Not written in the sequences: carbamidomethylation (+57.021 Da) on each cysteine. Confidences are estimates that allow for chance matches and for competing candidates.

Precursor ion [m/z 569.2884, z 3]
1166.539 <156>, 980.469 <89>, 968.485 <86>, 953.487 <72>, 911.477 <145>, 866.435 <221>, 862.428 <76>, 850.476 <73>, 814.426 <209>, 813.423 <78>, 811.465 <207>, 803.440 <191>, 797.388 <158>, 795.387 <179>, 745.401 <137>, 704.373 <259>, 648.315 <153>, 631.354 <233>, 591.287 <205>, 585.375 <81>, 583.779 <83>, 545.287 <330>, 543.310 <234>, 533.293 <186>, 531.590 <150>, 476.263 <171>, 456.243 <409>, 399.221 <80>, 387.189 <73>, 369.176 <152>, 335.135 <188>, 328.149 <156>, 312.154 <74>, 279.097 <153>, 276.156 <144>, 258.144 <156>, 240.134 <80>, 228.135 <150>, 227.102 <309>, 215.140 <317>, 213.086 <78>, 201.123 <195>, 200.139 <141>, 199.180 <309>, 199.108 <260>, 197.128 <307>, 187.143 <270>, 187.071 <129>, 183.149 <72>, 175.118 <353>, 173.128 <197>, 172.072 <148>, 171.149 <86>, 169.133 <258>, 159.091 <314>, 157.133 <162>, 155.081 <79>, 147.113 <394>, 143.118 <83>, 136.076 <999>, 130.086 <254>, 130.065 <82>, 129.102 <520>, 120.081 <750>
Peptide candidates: {"IPETVWNAFDKEEK": "99%"}
Modifications: none
Theoretical neutral mass: 1704.8359 Da
Matched intensity: 32%
Bond coverage: 9 of 13
Measured neutral mass: 1704.843 Da
Order not fixed by the main ion series: P2-V5, K11-E12
Ion assignments:
120.081: F immonium
129.102: y1-H2O
130.086: y1-NH3
147.113: y1
159.091: W immonium
183.149: a2
258.144: y2-H2O
276.156: y2
328.149: internal PET
387.189: y3-H2O
531.590: y13+++
533.293: y4
583.779: y9++
648.315: y5
795.387: y6
866.435: y7
911.477: b8
980.469: y8
1166.539: y9

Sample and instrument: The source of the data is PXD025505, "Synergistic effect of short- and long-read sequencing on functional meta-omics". The digest was prepared with trypsin. Acquired on Q Exactive HF.